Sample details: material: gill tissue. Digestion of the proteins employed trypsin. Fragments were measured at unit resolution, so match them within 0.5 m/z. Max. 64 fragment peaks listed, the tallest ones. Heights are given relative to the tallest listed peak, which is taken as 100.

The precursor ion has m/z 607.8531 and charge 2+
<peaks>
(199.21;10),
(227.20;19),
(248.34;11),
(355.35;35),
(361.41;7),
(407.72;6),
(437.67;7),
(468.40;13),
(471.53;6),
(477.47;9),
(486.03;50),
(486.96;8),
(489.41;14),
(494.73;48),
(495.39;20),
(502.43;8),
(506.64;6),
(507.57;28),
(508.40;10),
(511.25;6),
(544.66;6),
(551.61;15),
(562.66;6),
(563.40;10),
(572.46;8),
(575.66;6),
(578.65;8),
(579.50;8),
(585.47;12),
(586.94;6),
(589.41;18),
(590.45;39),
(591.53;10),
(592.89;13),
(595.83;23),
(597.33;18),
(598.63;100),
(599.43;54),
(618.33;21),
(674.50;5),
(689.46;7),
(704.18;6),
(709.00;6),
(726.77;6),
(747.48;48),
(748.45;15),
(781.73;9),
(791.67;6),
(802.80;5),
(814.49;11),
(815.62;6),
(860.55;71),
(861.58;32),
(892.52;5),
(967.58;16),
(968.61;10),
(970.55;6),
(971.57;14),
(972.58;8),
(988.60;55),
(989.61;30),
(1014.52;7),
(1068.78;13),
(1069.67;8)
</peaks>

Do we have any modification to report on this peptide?
No, there is none to report.

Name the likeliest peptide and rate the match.
1) ILQIEEQLTK (99%)

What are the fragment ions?
y2	248.34
y3	361.41
y4	489.41
y5	618.33
y6	747.48
y7	860.55
y8	988.60
y8²⁺	494.73
y9²⁺	551.61
b2	227.20
b3	355.35
b4	468.40
b5	597.33
b8	967.58
b9	1068.78
y8-H2O	970.55
y8-NH3	971.57
y8-H2O²⁺	486.03
b5-H2O	579.50
a2	199.21
precursor-H2O²⁺	598.63
y6 13C	748.45
y7 13C	861.58
b8 13C	968.61
y8-NH3 13C	972.58
y8 13C	989.61
b9 13C	1069.67

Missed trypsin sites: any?
No.

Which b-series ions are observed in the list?
b2, b3, b4, b5, b8 and b9.

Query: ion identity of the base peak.
m/z 598.63 is assigned as precursor-H2O²⁺, that is, the whole peptide after loss of water.